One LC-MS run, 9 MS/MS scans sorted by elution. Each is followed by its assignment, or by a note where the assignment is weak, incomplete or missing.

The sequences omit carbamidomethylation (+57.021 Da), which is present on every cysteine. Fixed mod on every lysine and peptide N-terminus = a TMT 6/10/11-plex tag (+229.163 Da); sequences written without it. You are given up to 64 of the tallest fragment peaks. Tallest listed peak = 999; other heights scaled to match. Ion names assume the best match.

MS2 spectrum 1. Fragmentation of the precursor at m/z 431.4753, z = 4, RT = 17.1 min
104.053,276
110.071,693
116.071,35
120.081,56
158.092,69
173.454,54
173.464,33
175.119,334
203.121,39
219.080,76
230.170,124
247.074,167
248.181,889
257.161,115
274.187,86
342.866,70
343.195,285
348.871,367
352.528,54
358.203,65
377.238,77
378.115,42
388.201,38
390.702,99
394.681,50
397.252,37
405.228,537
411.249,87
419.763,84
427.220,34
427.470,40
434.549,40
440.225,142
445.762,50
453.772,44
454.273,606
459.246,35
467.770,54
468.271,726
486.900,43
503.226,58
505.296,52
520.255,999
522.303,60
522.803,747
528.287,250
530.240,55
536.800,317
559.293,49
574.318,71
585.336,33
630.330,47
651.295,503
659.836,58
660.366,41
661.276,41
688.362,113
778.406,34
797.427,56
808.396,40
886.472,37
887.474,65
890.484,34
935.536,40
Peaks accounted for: none
Putative peptide: unassigned
Observed mass: 1721.872 Da

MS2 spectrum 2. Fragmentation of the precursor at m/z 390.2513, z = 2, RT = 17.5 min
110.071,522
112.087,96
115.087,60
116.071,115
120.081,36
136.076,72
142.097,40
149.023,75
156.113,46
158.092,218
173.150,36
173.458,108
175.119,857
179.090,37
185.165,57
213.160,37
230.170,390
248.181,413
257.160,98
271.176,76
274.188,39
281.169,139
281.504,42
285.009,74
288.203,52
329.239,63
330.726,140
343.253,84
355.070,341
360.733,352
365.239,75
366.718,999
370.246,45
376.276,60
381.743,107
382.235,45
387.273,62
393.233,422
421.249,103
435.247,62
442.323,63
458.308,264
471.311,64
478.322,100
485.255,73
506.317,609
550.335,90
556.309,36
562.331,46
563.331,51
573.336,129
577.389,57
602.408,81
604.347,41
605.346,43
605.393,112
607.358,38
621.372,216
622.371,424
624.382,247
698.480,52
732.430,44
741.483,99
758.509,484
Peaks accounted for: none
Putative peptide: not identified
Observed mass: 778.488 Da

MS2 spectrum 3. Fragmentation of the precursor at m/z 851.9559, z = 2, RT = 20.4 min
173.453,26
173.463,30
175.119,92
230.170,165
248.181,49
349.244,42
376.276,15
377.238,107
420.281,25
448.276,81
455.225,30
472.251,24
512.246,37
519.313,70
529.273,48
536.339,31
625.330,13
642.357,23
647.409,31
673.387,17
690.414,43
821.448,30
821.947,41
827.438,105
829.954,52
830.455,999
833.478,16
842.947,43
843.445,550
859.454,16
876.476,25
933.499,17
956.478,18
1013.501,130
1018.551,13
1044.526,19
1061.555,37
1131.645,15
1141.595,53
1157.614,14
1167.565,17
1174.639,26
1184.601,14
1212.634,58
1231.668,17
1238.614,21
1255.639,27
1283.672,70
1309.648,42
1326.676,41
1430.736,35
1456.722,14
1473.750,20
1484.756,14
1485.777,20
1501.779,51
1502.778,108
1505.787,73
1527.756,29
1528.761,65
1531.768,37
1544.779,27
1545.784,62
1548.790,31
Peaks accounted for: none
Putative peptide: unknown
Observed mass: 1701.897 Da

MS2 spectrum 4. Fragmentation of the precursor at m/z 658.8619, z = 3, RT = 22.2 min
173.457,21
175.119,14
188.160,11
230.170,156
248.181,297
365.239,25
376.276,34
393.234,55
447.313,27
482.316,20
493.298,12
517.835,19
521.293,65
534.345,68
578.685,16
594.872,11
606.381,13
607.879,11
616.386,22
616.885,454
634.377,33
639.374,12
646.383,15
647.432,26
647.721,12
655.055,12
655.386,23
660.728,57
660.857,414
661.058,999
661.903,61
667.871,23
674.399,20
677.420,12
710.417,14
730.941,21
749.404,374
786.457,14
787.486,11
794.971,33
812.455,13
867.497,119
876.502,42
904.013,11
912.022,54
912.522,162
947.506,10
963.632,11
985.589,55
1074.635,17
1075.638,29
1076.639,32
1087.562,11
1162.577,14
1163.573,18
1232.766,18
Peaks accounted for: none
Putative peptide: not identified
Observed mass: 1973.564 Da

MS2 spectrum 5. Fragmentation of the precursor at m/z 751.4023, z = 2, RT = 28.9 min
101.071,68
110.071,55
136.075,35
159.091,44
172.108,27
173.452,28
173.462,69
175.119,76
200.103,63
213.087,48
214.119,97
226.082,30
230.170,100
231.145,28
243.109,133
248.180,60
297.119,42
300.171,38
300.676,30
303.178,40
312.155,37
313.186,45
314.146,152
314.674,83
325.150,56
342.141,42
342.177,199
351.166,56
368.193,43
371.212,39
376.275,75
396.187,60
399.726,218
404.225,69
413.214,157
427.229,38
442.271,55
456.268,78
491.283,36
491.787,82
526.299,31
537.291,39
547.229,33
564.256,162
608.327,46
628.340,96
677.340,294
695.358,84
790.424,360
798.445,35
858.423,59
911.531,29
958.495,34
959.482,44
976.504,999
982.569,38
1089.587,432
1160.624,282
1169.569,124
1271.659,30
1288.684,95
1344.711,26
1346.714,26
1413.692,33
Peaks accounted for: none
Putative peptide: unknown
Observed mass: 1500.790 Da

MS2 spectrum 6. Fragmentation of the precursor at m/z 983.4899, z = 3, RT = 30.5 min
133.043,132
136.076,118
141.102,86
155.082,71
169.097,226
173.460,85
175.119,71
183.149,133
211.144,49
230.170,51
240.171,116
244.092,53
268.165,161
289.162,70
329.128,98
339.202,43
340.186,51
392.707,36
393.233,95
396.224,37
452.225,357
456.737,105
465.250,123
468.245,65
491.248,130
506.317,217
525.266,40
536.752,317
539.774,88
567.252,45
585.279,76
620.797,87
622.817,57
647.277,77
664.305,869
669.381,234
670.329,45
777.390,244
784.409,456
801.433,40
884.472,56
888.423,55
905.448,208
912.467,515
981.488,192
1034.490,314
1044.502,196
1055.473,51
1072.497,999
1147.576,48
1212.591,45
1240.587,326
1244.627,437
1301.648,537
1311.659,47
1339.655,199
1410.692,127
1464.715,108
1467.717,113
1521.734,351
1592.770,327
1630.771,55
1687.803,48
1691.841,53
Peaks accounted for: none
Putative peptide: no confident match
Observed mass: 2947.448 Da

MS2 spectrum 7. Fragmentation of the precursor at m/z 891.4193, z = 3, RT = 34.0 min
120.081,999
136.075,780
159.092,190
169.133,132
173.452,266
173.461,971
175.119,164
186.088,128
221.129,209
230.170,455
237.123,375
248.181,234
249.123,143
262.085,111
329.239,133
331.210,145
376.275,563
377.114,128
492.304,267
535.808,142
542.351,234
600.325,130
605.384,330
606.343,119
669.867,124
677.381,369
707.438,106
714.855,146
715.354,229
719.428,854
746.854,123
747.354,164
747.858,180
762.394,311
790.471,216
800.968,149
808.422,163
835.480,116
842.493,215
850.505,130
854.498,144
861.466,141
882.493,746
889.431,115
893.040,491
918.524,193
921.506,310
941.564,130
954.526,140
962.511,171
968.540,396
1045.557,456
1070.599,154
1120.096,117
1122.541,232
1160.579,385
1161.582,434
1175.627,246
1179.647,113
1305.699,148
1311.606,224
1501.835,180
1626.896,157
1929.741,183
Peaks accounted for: 237.123 is y2 | 329.239 is b1 | 492.304 is b2 | 605.384 is b3 | 719.428 is b4 | 882.493 is b5 | 1045.557 is b6 | 1160.579 is b7 | 854.498 is a5 | 377.114 is DM(ox)N internal | 120.081 is immonium F | 136.075 is immonium Y | 159.092 is immonium W | 230.170 is whole tag | 1161.582 is b7 13C
Putative peptide: VYINYYDM(ox)NAANVGWNNSTFA
Est. probability: 0.90
Elemental formula: C118[13C]4H171N28[15N]O37S
Observed mass: 2671.236 Da
Residues whose order the peaks leave open: M8-T19, F20-A21

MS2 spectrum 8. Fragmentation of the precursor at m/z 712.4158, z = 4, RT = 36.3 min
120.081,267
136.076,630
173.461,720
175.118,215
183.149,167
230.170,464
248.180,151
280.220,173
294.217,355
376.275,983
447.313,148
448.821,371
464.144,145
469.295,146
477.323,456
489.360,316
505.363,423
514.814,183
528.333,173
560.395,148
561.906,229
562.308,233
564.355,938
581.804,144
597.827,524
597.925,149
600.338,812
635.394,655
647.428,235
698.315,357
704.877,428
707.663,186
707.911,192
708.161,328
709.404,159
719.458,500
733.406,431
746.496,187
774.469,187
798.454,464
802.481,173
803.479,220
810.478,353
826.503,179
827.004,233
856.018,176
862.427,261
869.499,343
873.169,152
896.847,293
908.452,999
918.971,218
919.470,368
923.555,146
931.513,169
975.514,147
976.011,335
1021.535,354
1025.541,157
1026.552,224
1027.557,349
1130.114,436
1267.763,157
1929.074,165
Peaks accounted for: none
Putative peptide: unidentified
Observed mass: 2845.634 Da

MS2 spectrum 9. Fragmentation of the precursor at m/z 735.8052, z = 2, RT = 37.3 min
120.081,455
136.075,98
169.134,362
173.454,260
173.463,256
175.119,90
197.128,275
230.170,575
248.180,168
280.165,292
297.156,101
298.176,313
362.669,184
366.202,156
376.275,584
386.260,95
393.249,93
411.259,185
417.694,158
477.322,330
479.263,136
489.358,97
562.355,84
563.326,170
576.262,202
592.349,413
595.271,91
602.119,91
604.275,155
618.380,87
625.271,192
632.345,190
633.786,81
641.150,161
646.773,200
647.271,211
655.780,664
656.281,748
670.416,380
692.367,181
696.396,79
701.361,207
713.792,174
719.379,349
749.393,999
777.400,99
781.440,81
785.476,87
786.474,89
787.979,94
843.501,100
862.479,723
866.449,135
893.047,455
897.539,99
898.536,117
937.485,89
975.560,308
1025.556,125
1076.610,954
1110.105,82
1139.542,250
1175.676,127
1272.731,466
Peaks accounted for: none
Putative peptide: unknown
Observed mass: 1469.596 Da

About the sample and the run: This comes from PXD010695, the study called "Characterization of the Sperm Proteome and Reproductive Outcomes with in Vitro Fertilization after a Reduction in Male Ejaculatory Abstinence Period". Biological source: Homo sapiens. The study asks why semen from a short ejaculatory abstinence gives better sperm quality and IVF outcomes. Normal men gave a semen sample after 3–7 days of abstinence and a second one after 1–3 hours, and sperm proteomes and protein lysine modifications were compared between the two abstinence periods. Conditions of this sample: material: sperm from semen; clinical group: normal. Peptides were generated by digestion with trypsin. How were the spectra acquired? On Orbitrap Fusion, using HCD.